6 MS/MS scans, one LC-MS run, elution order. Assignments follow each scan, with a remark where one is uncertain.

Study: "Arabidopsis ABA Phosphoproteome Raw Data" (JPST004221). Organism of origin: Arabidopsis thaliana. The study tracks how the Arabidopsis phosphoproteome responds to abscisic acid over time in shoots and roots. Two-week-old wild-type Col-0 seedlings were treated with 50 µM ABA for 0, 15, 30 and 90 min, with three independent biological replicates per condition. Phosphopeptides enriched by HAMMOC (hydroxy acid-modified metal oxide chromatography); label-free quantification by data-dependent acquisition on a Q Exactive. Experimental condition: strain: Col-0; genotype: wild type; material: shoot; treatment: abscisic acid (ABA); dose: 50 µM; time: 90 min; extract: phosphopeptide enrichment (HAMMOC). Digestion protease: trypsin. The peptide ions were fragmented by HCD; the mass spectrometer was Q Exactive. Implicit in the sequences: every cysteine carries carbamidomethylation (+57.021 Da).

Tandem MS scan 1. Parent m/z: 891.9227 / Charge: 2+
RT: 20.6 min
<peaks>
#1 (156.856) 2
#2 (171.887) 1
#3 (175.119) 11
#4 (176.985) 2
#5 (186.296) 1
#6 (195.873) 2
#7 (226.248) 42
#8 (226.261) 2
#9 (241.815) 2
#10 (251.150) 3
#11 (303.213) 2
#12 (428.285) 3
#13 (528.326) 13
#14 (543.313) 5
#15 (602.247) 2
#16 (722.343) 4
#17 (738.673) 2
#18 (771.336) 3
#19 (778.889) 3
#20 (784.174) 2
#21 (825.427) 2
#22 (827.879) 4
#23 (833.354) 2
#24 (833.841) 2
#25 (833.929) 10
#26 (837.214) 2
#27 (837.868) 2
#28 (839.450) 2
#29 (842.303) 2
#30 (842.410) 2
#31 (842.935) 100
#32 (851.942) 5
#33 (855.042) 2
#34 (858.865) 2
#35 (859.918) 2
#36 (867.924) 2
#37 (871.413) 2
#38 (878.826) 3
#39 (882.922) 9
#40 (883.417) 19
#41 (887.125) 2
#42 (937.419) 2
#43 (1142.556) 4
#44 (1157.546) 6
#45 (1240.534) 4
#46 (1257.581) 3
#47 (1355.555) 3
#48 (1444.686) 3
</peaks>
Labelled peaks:
* 842.935 = precursor-H3PO4²⁺
* 883.417 = precursor-NH3²⁺
* 528.326 = y4
* 175.119 = y1
* 882.922 = precursor-H2O²⁺
* 1157.546 = b11-H3PO4
* 543.313 = b5
* 1240.534 = y10
* 722.343 = y13-H3PO4²⁺
* 1142.556 = y10-H3PO4
* 827.879 = y14²⁺
* 771.336 = y13²⁺
* 778.889 = y14-H3PO4²⁺
* 1257.581 = y11-H3PO4
* 1355.555 = y11
* 428.285 = b4
* 937.419 = y7
* 303.213 = y2
* 839.450 = y7-H3PO4
Best candidate: KLSVDSSENQS[+79.9663]PQKR (prob. 0.99)
Calculated monoisotopic mass: 1781.8309 Da

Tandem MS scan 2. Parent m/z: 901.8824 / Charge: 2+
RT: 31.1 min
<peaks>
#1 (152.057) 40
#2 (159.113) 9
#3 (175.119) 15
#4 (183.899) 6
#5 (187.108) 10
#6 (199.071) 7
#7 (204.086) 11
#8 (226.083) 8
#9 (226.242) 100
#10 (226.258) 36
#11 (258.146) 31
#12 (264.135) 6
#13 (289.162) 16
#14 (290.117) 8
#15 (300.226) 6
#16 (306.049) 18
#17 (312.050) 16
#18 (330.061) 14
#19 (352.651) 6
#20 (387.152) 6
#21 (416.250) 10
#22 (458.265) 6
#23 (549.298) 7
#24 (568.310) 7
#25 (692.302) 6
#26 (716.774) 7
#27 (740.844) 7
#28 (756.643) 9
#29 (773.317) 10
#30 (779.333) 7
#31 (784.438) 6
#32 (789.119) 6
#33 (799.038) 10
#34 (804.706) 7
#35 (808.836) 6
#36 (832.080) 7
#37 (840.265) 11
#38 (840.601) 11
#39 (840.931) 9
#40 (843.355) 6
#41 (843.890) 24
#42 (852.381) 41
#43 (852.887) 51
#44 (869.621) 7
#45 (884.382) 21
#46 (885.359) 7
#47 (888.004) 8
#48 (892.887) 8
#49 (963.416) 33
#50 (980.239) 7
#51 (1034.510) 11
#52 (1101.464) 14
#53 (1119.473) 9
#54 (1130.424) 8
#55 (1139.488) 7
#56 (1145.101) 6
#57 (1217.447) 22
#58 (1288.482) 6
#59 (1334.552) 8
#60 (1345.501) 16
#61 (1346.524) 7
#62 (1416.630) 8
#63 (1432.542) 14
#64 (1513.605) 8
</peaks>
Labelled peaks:
* 852.887 = precursor-H3PO4²⁺
* 963.416 = y9
* 258.146 = b3
* 1217.447 = y11
* 1345.501 = y13
* 175.119 = y1
* 1432.542 = y14
* 187.108 = b2
* 773.317 = y15²⁺
* 1119.473 = y11-H3PO4
* 159.113 = a2
* 1130.424 = y10
* 1334.552 = y14-H3PO4
* 1513.605 = b16
* 892.887 = precursor-H2O²⁺
* 779.333 = y7
* 716.774 = y14²⁺
* 568.310 = b7-H2O
* 692.302 = y6
* 1288.482 = y12
* 808.836 = y16²⁺
* 458.265 = b5
Best candidate: SVALSGASS[+79.9663]PSSSSNNDR (prob. 0.95); else SVALSGAS[+79.9663]SPSSSSNNDR (prob. 0.05)
Positional isomers that this scan does not fully resolve.
Calculated monoisotopic mass: 1801.7480 Da

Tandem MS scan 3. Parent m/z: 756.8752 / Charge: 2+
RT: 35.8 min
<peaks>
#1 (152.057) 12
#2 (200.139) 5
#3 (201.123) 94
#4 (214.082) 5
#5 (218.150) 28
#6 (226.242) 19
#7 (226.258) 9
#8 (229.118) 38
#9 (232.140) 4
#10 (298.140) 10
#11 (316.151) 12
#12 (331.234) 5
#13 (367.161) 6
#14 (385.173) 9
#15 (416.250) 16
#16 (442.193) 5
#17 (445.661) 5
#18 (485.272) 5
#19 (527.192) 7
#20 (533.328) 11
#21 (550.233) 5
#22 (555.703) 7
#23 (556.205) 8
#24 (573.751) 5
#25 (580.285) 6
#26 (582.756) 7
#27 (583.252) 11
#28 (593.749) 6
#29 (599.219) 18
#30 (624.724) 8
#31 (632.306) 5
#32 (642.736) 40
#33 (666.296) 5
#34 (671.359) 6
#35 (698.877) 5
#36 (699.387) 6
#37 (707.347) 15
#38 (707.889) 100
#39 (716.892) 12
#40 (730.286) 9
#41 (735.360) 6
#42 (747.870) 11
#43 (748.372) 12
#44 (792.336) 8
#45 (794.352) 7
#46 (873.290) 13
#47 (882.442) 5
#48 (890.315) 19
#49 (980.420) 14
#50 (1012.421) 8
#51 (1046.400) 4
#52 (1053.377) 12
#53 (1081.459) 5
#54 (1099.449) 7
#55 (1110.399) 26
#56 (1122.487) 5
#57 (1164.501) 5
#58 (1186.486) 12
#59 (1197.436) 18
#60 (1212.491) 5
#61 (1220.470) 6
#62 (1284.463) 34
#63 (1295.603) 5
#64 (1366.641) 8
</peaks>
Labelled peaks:
* 707.889 = precursor-H3PO4²⁺
* 201.123 = y2-NH3
* 218.150 = y2
* 980.420 = b8
* 748.372 = precursor-H2O²⁺ 13C
* 583.252 = b10-NH3²⁺
* 747.870 = precursor-H2O²⁺
* 533.328 = y5
* 1366.641 = b12
* 794.352 = b6
* 582.756 = b10-H2O²⁺
* 882.442 = b8-H3PO4
* 200.139 = y2-H2O
* 331.234 = y3
* 1164.501 = b10-H2O
* 1081.459 = b9
* 1295.603 = b11
* 666.296 = b5
Best candidate: TRS[+79.9663]QLQADTTLAK (prob. 0.65); else T[+79.9663]RSQLQADTTLAK (prob. 0.35)
Positional isomers that this scan does not fully resolve.

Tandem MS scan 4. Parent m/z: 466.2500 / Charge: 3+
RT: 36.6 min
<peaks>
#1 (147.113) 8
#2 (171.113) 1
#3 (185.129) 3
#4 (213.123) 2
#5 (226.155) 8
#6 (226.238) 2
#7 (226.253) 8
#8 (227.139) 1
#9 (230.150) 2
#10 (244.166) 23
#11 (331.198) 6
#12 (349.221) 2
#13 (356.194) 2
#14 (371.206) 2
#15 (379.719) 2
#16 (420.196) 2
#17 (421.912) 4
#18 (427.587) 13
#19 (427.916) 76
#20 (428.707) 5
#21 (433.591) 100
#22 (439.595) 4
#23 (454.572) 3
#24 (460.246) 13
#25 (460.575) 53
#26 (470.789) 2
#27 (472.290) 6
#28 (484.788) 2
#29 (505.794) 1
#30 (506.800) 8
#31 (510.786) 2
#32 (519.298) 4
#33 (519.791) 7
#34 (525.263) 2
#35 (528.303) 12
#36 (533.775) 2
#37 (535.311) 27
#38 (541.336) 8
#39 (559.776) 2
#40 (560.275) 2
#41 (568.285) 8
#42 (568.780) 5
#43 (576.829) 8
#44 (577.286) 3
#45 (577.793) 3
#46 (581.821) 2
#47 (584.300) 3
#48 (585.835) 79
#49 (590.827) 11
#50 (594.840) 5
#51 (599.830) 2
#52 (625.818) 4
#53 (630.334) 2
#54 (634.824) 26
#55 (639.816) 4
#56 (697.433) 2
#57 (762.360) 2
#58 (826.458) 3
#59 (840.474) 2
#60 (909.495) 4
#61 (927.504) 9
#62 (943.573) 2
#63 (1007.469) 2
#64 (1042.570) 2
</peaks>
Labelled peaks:
* 433.591 = precursor-H3PO4³⁺
* 585.835 = y11-H3PO4²⁺
* 460.575 = precursor-NH3³⁺
* 535.311 = y10-H3PO4²⁺
* 634.824 = y11²⁺
* 244.166 = y2
* 460.246 = precursor-H2O³⁺
* 528.303 = b10-H3PO4²⁺
* 576.829 = b11-H3PO4²⁺
* 506.800 = y9-H3PO4²⁺
* 226.155 = y2-H2O
* 568.285 = b10-H2O²⁺
* 541.336 = y5
* 147.113 = y1
* 472.290 = y8²⁺
* 331.198 = y3
* 568.780 = b10-NH3²⁺
* 428.707 = b7²⁺
* 625.818 = b11²⁺
* 584.300 = y10²⁺
* 379.719 = b7-H3PO4²⁺
* 533.775 = b9²⁺
* 356.194 = b4-H3PO4
* 697.433 = y6
* 349.221 = y6²⁺
* 420.196 = b7-NH3²⁺
* 525.263 = b9-NH3²⁺
* 230.150 = b2
* 484.788 = b9-H3PO4²⁺
* 943.573 = y8
* 213.123 = b2-NH3
* 227.139 = y2-NH3
Best candidate: KTGS[+79.9663]FVRPISPK (prob. 0.99)
Calculated monoisotopic mass: 1395.7276 Da

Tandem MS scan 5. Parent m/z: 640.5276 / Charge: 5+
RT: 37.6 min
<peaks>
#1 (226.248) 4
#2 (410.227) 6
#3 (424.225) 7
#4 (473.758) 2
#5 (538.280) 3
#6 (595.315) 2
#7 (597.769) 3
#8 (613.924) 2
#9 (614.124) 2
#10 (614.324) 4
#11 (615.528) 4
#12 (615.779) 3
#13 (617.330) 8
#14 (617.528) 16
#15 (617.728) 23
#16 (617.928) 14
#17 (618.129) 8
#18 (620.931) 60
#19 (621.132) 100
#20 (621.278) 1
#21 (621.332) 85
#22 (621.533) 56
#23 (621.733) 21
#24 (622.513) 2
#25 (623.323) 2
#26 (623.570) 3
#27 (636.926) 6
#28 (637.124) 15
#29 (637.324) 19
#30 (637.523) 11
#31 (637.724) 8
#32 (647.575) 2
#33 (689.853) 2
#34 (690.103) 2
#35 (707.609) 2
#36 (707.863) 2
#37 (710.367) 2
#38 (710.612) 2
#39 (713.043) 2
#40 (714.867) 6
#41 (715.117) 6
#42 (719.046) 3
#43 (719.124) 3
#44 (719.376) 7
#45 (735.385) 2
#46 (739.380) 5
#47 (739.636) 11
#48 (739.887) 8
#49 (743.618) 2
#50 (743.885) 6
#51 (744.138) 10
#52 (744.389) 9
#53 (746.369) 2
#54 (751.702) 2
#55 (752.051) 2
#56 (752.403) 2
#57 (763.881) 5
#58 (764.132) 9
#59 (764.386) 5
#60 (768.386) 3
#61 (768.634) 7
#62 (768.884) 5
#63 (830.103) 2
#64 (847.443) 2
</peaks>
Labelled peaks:
* 621.132 = precursor-H3PO4⁵⁺ 13C
* 621.332 = precursor-H3PO4⁵⁺ 13C2
* 620.931 = precursor-H3PO4⁵⁺
* 621.533 = precursor-H3PO4⁵⁺ 13C3
* 637.324 = precursor-NH3⁵⁺ 13C
* 637.124 = precursor-NH3⁵⁺
* 637.523 = precursor-NH3⁵⁺ 13C2
* 637.724 = precursor-NH3⁵⁺ 13C3
* 424.225 = b7²⁺
* 636.926 = precursor-H2O⁵⁺
* 538.280 = b9²⁺
* 473.758 = b8²⁺
* 847.443 = b7
* 751.702 = y20³⁺
* 595.315 = b5-H2O
Best candidate: KVQEQPHVEQESAFSTRPSPARPVS[+79.9663]AKK (prob. 0.20); else KVQEQPHVEQESAFSTRPS[+79.9663]PARPVSAKK (prob. 0.20); else KVQEQPHVEQES[+79.9663]AFSTRPSPARPVSAKK (prob. 0.10); else KVQEQPHVEQESAFS[+79.9663]TRPSPARPVSAKK (prob. 0.10); else another sequence or form (prob. 0.40)
Positional isomers that this scan does not fully resolve.

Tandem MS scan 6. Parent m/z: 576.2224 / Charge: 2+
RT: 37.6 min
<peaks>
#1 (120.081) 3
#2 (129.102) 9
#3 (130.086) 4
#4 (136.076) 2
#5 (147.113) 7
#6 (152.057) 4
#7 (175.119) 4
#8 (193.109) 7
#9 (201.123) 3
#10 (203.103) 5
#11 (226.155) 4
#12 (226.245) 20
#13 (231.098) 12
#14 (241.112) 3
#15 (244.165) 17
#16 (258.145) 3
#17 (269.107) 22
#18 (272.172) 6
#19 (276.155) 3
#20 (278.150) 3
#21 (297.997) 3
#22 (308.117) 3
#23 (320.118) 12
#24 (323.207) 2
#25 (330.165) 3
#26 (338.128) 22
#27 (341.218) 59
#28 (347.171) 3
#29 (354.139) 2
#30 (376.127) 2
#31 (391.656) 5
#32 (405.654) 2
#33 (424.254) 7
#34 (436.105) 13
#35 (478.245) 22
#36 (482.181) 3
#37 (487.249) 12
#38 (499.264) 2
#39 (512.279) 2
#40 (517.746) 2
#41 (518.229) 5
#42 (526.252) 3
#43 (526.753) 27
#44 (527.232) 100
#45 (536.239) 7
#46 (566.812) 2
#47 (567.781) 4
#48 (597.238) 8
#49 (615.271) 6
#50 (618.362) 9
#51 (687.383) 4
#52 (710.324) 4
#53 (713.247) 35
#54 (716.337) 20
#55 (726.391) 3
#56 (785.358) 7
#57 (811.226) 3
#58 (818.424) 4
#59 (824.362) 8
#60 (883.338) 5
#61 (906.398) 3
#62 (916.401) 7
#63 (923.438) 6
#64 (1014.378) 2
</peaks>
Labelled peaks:
* 527.232 = precursor-H3PO4²⁺
* 341.218 = y3
* 713.247 = b6-H3PO4
* 338.128 = b3-H3PO4
* 269.107 = b2
* 716.337 = y6
* 244.165 = y2
* 436.105 = b3
* 129.102 = y1-H2O
* 618.362 = y6-H3PO4
* 424.254 = y4-H3PO4
* 785.358 = y7-H3PO4
* 916.401 = y8-H3PO4
* 147.113 = y1
* 883.338 = y7
* 226.155 = y2-H2O
* 130.086 = y1-NH3
* 241.112 = a2
* 811.226 = b6
* 323.207 = y3-H2O
* 376.127 = int. PPT[+79.9663]
* 1014.378 = y8
* 405.654 = b7-H3PO4²⁺
Best candidate: HMS[+79.9663]PPT[+79.9663]PPK (prob. 0.99)
Calculated monoisotopic mass: 1150.4283 Da